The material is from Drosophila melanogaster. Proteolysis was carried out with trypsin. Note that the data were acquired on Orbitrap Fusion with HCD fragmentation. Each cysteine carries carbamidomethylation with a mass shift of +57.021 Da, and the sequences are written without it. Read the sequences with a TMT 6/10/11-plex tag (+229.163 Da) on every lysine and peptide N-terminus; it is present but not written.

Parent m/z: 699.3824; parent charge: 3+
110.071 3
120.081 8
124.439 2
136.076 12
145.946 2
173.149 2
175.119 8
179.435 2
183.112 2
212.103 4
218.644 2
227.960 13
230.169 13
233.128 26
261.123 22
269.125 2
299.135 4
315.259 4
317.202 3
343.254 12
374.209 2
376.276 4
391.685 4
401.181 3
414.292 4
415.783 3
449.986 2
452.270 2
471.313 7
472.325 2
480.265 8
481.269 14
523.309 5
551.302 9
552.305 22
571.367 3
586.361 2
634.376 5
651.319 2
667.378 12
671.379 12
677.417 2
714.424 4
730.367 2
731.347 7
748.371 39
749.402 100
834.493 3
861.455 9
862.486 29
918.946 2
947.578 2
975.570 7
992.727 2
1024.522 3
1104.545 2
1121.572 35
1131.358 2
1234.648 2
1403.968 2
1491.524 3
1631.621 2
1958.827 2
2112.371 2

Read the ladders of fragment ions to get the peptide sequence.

The 3+ precursor at m/z 699.3824 corresponds to a neutral mass of 2095.125 Da.

The y series is read from the C-terminus and starts from water plus a proton (19.018):
y1 175.119: +156.101 = R
y ion 651.319: +476.200 = residues not identified by this step
y ion 748.371: +97.052 = P
y ion 861.455: +113.084 = L/I
y ion 1024.522: +163.067 = Y
y ion 1121.572: +97.050 = P
y ion 1234.648: +113.076 = L/I
From the end of the y ladder to the whole peptide (MH+): 861.48 = residues not identified by this step

The b ladder begins at 1.007 (a proton) and is read from the N-terminus:
b1 343.254: +342.247 = L/I with the terminal +229.16
b2 414.292: +71.038 = A
b3 471.313: +57.021 = G
b4 634.376: +163.063 = Y
b5 749.402: +115.026 = D
b6 862.486: +113.084 = L/I
b7 975.570: +113.084 = L/I

Sequence with mass gaps: LAGYDLLPYLP[476.200]R. Leu and Ile weigh the same, so both are written L.

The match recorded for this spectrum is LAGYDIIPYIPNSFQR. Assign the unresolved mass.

476.200 Da is NSFQ, whose residues add up to 476.202.
Whole peptide: calculated 2095.131 Da, measured 2095.125.

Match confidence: 99%
Annotation:
mz,ion
120.08,immonium F
136.08,immonium Y
175.12,y(1)
212.10,int PN
230.17,cleaved tag
233.13,int PY-CO
261.12,int PY
299.14,int PNS
315.26,a(1)
343.25,b(1)
374.21,int IPY
414.29,b(2)
471.31,b(3)
634.38,b(4)
651.32,y(5)
730.37,y(6)-H2O
731.35,y(6)-NH3
748.37,y(6)
749.40,b(5)
834.49,a(6)
861.46,y(7)
862.49,b(6)
947.58,a(7)
975.57,b(7)
1024.52,y(8)
1104.55,y(9)-NH3
1121.57,y(9)
1234.65,y(10)